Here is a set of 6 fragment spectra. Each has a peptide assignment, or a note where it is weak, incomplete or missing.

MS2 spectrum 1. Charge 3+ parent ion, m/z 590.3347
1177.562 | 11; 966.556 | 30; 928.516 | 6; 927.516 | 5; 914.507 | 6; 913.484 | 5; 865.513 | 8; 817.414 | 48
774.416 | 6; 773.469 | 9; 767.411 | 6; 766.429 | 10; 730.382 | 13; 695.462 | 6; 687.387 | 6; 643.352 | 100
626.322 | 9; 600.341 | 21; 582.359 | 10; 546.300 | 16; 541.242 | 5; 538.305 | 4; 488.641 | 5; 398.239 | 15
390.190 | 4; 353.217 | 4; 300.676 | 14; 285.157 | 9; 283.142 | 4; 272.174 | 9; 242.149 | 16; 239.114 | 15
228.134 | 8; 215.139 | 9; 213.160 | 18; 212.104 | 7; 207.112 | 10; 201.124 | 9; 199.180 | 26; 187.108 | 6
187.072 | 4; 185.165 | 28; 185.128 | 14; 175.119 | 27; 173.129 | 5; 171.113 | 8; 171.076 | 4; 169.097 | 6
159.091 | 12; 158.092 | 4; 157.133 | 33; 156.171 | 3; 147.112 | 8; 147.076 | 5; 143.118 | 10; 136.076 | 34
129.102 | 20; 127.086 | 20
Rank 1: ALGVQLIGTVSSPEK(+43.01)AR [probable, 90%]
Fragment assignments:
  157.133 a2
  158.092 y1-NH3
  175.119 y1
  185.128 b2
  242.149 b3
  285.157 int(GVQ)
  398.239 int(LGVQ)
  546.300 y4
  582.359 b6
  626.322 y5-NH3
  643.352 y5
  730.382 y6
  817.414 y7

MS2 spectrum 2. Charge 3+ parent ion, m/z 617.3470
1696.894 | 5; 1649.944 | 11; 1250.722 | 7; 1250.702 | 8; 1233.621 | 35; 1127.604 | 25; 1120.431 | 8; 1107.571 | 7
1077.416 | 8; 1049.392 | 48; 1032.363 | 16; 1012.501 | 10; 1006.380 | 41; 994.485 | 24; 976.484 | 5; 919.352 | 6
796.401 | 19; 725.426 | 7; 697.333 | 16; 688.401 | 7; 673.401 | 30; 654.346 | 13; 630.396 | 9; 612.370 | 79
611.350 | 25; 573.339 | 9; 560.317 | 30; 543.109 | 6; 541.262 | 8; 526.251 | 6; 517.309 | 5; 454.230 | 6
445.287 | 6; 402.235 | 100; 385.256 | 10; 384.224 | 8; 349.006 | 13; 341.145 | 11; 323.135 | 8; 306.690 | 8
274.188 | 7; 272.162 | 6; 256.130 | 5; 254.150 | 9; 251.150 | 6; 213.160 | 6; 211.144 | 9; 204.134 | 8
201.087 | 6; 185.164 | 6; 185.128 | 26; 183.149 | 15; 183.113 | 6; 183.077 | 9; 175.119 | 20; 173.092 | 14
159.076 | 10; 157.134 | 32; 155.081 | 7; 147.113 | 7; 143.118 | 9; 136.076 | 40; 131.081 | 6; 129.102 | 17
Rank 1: EAGTLKPE(+57.02)ELLPIPTGK [outside chance, 20%]; else EAGTLKPEE(+57.02)LLPIPTGK [outside chance, 20%]; else other [uncertain, 60%]
Fragment assignments, assuming the first:
  129.102 y1-H2O
  147.113 y1
  173.092 a2
  183.077 b2-H2O
  201.087 b2
  204.134 y2
  254.150 int(GTL-H2O)
  256.130 int(PTG)
  272.162 int(GTL)
  306.690 y6++
  341.145 b4-H2O
  384.224 y4-H2O
  402.235 y4
  454.230 b5-H2O
  526.251 int(PE(+57.02)EL)
  541.262 int(KPE(+57.02)E)
  611.350 precursor-H2O+++
  612.370 y6
  994.485 b9-H2O
  1012.501 b9
  1107.571 b10-H2O
  1250.702 y11
  1649.944 y15

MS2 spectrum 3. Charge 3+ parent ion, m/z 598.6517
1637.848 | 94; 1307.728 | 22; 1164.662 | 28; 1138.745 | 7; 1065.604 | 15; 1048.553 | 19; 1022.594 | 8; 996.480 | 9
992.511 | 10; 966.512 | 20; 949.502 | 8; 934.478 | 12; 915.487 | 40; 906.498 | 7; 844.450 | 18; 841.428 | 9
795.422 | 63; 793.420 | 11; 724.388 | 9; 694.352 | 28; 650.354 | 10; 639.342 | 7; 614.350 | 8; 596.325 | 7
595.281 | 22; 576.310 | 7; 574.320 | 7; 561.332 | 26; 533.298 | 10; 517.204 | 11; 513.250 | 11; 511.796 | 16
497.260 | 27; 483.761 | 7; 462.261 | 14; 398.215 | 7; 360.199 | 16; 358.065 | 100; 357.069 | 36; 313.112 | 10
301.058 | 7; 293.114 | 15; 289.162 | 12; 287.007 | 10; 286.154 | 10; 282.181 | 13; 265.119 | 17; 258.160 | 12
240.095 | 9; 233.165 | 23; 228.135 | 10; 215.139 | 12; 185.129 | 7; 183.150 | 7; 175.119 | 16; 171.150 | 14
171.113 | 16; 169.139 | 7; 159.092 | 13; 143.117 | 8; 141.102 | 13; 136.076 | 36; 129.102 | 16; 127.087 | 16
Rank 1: IGGSEWVVK(+43.01)AQVHAGGR [probable, 90%]
Fragment assignments:
  143.117 a2
  159.092 immonium W
  171.113 b2
  175.119 y1
  228.135 b3
  289.162 y3
  360.199 y4
  398.215 y8++
  483.761 y9++
  497.260 y5
  533.298 y10++
  574.320 y11-NH3++
  596.325 y6
  724.388 y7
  795.422 y8
  949.502 y9-NH3
  966.512 y9
  1048.553 y10-NH3
  1065.604 y10
  1164.662 y11

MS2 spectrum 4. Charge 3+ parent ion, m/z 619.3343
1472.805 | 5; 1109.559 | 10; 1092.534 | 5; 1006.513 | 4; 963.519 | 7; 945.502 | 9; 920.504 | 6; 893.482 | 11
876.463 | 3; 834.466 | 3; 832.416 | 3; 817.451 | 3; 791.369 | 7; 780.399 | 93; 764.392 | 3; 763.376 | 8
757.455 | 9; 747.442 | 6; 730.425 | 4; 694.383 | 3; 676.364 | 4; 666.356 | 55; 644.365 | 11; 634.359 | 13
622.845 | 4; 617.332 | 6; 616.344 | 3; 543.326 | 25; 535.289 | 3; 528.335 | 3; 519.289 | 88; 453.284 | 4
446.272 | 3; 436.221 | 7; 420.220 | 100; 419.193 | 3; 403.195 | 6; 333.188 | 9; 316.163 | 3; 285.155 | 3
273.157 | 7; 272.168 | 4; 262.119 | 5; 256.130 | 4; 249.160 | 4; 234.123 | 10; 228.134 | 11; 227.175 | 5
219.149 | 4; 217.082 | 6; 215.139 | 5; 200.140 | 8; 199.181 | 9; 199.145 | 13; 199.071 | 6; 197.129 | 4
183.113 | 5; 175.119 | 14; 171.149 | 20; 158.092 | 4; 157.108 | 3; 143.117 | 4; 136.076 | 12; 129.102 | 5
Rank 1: VVTK(+43.01)YISEINFVSSAR [probable, 90%]
Fragment assignments:
  136.076 immonium Y
  157.108 y1-H2O
  158.092 y1-NH3
  171.149 a2
  175.119 y1
  199.071 int(SE-H2O)
  199.145 b2
  200.140 int(IN-CO)
  217.082 int(SE)
  228.134 int(IN)
  234.123 int(NF-CO)
  262.119 int(NF)
  273.157 int(TK(+43.01))
  316.163 y3-NH3
  333.188 y3
  403.195 y4-NH3
  420.220 y4
  436.221 int(TK(+43.01)Y)
  453.284 b4-H2O
  519.289 y5
  535.289 int(VTK(+43.01)Y)
  616.344 b5-H2O
  617.332 b5-NH3
  634.359 b5
  666.356 y6
  747.442 b6
  763.376 y7-NH3
  780.399 y7
  817.451 b7-NH3
  834.466 b7
  876.463 y8-NH3
  893.482 y8
  945.502 b8-H2O
  963.519 b8
  1092.534 y10-NH3
  1109.559 y10

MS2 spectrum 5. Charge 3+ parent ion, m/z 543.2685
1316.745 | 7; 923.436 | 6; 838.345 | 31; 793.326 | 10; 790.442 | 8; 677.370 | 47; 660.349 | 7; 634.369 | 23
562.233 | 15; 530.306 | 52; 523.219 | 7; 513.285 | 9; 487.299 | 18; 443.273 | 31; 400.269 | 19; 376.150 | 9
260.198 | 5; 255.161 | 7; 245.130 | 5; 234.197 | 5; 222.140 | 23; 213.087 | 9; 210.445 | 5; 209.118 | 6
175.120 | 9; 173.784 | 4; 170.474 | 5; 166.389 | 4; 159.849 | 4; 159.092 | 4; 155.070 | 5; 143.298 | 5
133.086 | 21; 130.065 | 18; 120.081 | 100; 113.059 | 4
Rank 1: FPDYWELFSPK(+43.01)R [probable, 90%]
Fragment assignments:
  120.081 immonium F
  159.092 immonium W
  175.120 y1
  213.087 int(PD)
  222.140 y3++
  245.130 b2
  376.150 int(PDY)
  443.273 y3
  513.285 y4-NH3
  523.219 b4
  530.306 y4
  562.233 int(PDYW)
  660.349 y5-NH3
  677.370 y5
  838.345 b6

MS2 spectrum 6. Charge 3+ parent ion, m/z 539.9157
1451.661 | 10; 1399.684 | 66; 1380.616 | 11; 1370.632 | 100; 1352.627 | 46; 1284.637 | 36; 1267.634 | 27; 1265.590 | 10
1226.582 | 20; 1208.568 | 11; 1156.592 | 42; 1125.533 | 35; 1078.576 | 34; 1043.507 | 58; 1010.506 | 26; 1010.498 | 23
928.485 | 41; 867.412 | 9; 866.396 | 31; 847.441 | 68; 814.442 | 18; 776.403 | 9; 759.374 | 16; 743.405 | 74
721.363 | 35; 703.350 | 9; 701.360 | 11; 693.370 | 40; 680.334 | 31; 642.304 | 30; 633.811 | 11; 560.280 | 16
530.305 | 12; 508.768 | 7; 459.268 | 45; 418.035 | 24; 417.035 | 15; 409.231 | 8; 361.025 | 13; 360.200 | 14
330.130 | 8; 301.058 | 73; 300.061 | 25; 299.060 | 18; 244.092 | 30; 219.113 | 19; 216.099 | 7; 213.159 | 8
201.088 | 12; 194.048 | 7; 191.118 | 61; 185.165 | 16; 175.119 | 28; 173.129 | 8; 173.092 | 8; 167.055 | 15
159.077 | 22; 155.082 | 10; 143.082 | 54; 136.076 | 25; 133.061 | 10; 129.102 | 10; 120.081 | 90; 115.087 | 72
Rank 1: AASGTD(+57.02)YAMYAVANR [outside chance, 25%]; else AASGTDYAM(+57.02)YAVANR [outside chance, 5%]; else other [favoured, 70%]
Fragment assignments, assuming the first:
  115.087 a2
  136.076 immonium Y
  143.082 b2
  175.119 y1
  216.099 int(ASG)
  360.200 y3
  459.268 y4
  530.305 y5
  693.370 y6

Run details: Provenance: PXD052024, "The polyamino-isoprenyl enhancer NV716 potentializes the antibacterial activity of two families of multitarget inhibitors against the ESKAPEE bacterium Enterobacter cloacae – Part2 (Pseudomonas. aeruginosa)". organism=Pseudomonas aeruginosa BWHPSA046. Protein digestion was performed with trypsin. The experiment used Q Exactive Plus as its mass spectrometer. Peaks come from MaxQuant's processed lists, in which most multiply charged fragments are given as 1+.